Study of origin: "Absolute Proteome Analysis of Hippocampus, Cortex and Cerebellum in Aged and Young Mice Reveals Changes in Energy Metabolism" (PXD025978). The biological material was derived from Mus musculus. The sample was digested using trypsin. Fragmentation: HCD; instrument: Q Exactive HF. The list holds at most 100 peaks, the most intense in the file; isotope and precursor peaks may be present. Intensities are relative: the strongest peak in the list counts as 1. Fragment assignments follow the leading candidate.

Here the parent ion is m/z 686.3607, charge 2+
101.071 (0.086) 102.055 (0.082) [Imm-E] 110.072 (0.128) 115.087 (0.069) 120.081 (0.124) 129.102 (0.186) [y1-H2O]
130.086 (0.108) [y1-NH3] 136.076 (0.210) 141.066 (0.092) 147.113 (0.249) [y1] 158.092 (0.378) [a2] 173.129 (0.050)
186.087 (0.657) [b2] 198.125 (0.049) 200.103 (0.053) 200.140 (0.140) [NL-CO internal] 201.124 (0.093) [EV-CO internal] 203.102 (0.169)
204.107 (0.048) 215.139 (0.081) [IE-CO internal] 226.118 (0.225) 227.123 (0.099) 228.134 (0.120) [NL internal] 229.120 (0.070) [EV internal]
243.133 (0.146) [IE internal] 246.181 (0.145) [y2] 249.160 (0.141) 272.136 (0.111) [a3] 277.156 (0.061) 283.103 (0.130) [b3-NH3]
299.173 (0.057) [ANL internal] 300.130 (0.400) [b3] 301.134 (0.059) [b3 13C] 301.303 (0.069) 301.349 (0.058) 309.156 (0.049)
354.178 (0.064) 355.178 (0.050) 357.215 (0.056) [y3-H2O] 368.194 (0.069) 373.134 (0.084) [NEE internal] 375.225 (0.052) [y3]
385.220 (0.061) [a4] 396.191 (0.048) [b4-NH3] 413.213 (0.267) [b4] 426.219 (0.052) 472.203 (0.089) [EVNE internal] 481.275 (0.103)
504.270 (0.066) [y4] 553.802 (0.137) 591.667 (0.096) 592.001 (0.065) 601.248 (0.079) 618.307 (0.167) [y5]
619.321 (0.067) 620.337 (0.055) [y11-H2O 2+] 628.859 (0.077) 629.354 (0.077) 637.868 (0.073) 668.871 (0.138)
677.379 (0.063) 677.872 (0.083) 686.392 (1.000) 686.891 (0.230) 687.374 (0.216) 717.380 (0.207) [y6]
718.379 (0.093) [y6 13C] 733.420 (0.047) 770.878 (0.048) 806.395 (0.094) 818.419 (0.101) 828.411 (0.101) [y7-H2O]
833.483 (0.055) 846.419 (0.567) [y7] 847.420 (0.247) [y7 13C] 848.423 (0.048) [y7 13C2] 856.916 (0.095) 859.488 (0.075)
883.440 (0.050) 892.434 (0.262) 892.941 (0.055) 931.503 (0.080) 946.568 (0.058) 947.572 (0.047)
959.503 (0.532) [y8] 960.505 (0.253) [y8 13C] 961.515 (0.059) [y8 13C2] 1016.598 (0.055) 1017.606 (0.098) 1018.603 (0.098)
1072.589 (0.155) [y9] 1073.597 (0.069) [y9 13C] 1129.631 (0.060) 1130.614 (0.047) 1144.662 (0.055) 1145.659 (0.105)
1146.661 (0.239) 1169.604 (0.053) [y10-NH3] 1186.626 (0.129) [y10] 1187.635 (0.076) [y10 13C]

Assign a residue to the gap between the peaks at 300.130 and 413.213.
The distance between the peaks is 113.083, which fits the residue mass of leucine or isoleucine (L/I), 113.084.

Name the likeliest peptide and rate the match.
NANLIEVNEEVK (99%)

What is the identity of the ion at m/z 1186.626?
The peak at m/z 1186.626 is the ion y10, which here means the last 10 residues (NLIEVNEEVK), charge 1+.

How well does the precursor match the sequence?
+2.0 ppm, based on a calculated m/z of 686.3594.

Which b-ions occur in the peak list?
b2, b3 and b4.

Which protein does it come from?
Vacuolar fusion protein CCZ1 homolog (Ccz1, Q8C1Y8), residues 455 to 466.